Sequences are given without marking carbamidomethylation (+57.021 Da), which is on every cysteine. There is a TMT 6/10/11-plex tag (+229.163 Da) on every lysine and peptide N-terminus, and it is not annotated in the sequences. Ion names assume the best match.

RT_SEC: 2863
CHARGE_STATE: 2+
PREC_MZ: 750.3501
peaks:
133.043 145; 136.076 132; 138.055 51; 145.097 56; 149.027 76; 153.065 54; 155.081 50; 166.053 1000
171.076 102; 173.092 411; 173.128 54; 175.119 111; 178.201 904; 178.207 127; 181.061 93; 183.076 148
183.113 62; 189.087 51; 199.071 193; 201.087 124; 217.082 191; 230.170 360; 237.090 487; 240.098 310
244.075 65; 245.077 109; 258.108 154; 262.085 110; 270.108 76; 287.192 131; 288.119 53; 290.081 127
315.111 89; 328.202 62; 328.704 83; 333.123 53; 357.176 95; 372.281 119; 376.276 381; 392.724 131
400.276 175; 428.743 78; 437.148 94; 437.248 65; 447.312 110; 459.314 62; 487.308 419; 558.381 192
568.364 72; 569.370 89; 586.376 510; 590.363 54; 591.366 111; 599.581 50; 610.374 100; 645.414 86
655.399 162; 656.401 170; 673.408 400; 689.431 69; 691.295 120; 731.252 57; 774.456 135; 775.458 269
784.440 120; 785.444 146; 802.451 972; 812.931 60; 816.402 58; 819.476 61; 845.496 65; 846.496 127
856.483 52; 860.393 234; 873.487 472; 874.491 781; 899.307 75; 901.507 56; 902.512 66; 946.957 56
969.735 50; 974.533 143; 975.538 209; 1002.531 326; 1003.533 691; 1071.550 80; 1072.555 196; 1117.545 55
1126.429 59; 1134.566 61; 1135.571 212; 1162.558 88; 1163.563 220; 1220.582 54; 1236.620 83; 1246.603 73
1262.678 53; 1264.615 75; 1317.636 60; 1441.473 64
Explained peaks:
133.04 imm C(cam)
166.05 y1
173.09 y2-CH4SO
230.17 tag ion
237.09 y2
270.11 internal SEA-H2O
287.19 b1
288.12 internal SEA
315.11 internal CTA-H2O
333.12 internal CTA
372.28 a2
400.28 b2
459.31 a3
487.31 b3
558.38 a4
568.36 b4-H2O
586.38 b4
645.41 a5
655.40 b5-H2O
673.41 b5
774.46 a6
784.44 b6-H2O
802.45 b6
845.50 a7
873.49 b7
974.53 a8
1002.53 b8
1134.57 a9
1162.56 b9
Leading candidate: GLSVSEAECTAM(ox) (confidence 0.99)
Modifications: oxidation on M12
Mass error: +0.7 ppm
Protein: Mitochondrial amidoxime-reducing component 1 (Mtarc1, Q9CW42)
Organism: Mus musculus

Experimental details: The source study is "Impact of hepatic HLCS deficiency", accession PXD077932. The analysed material came from Mus musculus. enzyme=trypsin. Data were collected with HCD fragmentation on Orbitrap Fusion Lumos.